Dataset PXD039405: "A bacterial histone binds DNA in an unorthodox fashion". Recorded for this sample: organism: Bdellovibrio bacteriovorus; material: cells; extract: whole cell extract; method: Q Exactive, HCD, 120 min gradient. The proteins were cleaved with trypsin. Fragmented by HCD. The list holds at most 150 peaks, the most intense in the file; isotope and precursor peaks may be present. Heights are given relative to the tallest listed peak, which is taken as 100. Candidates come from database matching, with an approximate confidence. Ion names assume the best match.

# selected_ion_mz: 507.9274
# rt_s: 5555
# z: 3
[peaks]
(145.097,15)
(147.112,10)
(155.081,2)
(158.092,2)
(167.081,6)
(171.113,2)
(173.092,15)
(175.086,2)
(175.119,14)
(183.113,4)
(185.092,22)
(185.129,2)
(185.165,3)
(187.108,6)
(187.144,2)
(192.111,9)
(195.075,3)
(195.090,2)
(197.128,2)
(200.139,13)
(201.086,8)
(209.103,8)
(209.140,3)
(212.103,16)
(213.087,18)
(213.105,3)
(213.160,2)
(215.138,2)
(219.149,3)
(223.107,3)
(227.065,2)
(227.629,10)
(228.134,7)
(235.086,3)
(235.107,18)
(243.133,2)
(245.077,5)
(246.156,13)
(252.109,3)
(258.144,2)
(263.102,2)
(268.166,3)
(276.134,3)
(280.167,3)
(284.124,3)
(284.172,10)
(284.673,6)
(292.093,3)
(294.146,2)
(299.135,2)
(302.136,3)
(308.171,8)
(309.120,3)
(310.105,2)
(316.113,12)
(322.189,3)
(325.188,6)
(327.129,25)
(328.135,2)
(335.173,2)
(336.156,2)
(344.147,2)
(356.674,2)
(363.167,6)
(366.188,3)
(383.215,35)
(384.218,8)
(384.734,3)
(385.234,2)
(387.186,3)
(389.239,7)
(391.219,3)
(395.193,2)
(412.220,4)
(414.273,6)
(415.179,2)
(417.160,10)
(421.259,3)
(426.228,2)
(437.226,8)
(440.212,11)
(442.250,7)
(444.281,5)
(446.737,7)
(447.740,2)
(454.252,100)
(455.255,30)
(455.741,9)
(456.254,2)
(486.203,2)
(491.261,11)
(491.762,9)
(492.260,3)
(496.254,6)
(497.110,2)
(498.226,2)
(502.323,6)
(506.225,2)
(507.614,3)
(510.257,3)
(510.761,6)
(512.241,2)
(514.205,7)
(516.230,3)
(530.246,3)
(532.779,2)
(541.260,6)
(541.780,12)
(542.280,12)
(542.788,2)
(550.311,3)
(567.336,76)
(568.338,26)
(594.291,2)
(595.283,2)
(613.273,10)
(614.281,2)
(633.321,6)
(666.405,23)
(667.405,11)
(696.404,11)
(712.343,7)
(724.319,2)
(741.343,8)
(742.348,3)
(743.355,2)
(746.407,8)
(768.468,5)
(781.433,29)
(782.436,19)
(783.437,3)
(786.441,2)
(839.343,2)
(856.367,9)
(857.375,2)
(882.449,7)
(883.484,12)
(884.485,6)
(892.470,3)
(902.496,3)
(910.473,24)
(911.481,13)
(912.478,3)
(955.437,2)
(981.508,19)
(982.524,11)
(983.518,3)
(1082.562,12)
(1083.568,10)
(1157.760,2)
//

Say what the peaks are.
175.119	y1+
246.156	y2+
383.215	y3+
192.111	y3++
454.252	y4+
227.629	y4++
567.336	y5+
284.172	y5++
666.405	y6+
781.433	y7+
391.219	y7++
910.473	y8+
455.741	y8++
981.508	y9+
491.261	y9++
1082.562	y10+
541.780	y10++
213.087	b2+
327.129	b3+
440.212	b4+
541.260	b5+
741.343	b7+
856.367	b8+
955.437	b9+
158.092	y1-NH3+
366.188	y3-NH3+
437.226	y4-NH3+
550.311	y5-NH3+
892.470	y8-H2O+
446.737	y8-H2O++
532.779	y10-H2O++
195.075	b2-H2O+
309.120	b3-H2O+
310.105	b3-NH3+
594.291	b6-H2O+
724.319	b7-NH3+
839.343	b8-NH3+
185.092	a2+
299.135	a3+
412.220	a4+
145.097	TA-CO internal
155.081	TA-H2O internal
173.092	TA internal
185.129	IA internal
185.165	VI-CO internal
187.144	LT-CO internal
197.128	LT-H2O internal
200.139	NL-CO internal
201.086	AE internal
209.103	AH internal
212.103	PN internal
213.160	VI internal
215.138	LT internal
227.065	ED-H2O internal
228.134	NL internal
245.077	ED internal
284.124	TAE-H2O internal
302.136	TAE internal
316.113	AED internal
322.189	IAH internal
325.188	PNL internal
344.147	EDV internal
415.179	AEDV internal
417.160	TAED internal
421.259	VIAH internal
213.105	PN internal 13C
284.673	y5++ 13C
328.135	b3+ 13C
384.218	y3+ 13C
455.255	y4+ 13C
456.254	y4+ 13C2
491.762	y9++ 13C
492.260	y9++ 13C2
542.280	y10++ 13C
568.338	y5+ 13C
667.405	y6+ 13C
742.348	b7+ 13C
743.355	b7+ 13C2
782.436	y7+ 13C
783.437	y7+ 13C2
857.375	b8+ 13C
911.481	y8+ 13C
912.478	y8+ 13C2
1083.568	y10+ 13C

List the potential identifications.
DPNLTAEDVIAHAR, probability 99%
Probable second peptide in the scan: DFNHVVIGHILEK [z=3] - y1+ 147.112, b2+ 263.102, y3+ 389.239, y4+ 502.323, b4+ 514.205, b5+ 613.273, y6+ 696.404, b6+ 712.343, b8+ 882.449